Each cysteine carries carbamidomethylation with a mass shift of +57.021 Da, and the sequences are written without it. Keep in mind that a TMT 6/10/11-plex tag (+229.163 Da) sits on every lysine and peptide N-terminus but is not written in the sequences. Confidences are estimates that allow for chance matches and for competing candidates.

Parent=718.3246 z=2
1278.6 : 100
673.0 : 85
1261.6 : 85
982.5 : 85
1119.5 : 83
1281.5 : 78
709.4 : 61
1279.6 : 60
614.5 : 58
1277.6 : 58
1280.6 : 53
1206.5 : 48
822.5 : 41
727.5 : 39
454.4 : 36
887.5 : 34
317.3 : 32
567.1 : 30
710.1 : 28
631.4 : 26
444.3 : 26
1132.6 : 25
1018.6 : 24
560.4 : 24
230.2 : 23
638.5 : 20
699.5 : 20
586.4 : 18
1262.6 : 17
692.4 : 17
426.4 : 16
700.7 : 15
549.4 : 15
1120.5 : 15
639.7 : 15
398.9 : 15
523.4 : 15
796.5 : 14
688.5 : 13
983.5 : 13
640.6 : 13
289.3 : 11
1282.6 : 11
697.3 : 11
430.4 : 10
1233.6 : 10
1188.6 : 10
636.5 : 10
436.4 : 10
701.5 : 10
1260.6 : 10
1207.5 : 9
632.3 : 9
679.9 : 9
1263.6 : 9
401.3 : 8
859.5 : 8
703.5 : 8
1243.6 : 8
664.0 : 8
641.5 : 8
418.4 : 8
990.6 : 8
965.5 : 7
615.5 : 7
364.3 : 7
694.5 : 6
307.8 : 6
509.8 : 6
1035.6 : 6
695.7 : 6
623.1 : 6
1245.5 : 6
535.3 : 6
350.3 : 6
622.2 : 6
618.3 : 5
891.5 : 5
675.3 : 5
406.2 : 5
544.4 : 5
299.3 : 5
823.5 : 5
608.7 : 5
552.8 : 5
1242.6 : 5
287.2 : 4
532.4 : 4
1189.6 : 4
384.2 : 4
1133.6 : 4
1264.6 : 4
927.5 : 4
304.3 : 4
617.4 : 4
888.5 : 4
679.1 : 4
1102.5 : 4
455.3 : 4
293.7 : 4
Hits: {"SHCICMNER": 0.99}
Elemental formula: C53[13C]4H95N18[15N]O18S3
Calculated mass: 1434.6369 Da
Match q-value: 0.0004
Species: Mus musculus
Order not shown by the fragments: none
Peak assignments: 1261.6 b(8), 982.5 y(7), 1119.5 y(8), 614.5 b(3), 822.5 y(6), 727.5 b(4), 454.4 b(2), 887.5 b(5), 317.3 b(1), 567.1 b(7)++, 631.4 b(8)++, 444.3 b(5)++, 1132.6 b(7), 1018.6 b(6), 560.4 y(8)++, 699.5 a(4), 586.4 a(3), 1262.6 b(8) M+1, 692.4 y(5)-NH3, 426.4 a(2), 549.4 y(4), 1120.5 y(8) M+1, 983.5 y(7) M+1, 289.3 a(1), 436.4 b(2)-H2O, 401.3 y(3)-NH3, 859.5 a(5), 1243.6 b(8)-H2O, 418.4 y(3), 990.6 a(6), 965.5 y(7)-NH3, 615.5 b(3) M+1, 823.5 y(6) M+1, 287.2 y(2)-NH3, 532.4 y(4)-NH3, 1133.6 b(7) M+1, 304.3 y(2), 888.5 b(5) M+1, 1102.5 y(8)-NH3, 455.3 b(2) M+1

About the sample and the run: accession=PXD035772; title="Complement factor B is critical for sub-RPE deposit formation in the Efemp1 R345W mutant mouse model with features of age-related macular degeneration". The analysed material came from Mus musculus. Enzymatic digestion was performed using trypsin. Fragmentation by CID; spectra measured on Orbitrap Fusion Lumos. The fragment scans are low resolution (about ±0.5 m/z).